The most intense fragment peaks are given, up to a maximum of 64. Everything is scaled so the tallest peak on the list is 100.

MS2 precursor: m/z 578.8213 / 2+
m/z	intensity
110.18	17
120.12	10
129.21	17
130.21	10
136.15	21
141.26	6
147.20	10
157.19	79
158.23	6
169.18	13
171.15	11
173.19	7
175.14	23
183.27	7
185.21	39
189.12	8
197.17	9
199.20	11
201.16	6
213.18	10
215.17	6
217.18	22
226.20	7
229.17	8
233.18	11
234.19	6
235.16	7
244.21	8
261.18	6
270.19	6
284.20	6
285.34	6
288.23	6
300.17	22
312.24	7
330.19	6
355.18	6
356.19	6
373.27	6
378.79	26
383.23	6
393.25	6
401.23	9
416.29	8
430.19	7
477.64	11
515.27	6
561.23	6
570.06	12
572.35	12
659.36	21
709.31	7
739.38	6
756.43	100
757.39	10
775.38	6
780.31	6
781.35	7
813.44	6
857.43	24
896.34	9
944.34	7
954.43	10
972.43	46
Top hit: AIDTPSGVQLR
Reliability: 0.99
Mods: none
Formula: C49H85N15O17
Monoisotopic mass: 1155.6248 Da
Intensity explained: 57%
Cleavages seen: 9 of 10
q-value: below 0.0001
Assignments:
- 157.19: a_2
- 175.14: y_1
- 185.21: b_2
- 270.19: y_2-18
- 288.23: y_2
- 300.17: b_3
- 330.19: y_6^2
- 373.27: a_4
- 378.79: y_7^2
- 383.23: b_4-18
- 401.23: b_4
- 416.29: y_3
- 515.27: y_4
- 570.06: precursor-18^2
- 572.35: y_5
- 659.36: y_6
- 739.38: y_7-17
- 756.43: y_7
- 757.39: y_7 13C
- 857.43: y_8
- 954.43: y_9-18 or a_10
- 972.43: y_9

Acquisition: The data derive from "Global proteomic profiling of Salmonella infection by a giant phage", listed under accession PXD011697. The sample under study is from Salmonella phage SPN3US. Experimental condition: material: cells; medium: M9CA medium with glucose. Cleaved with trypsin. Instrument for these spectra: Orbitrap Fusion Lumos. MS2 resolution: low (0.5 m/z tolerance).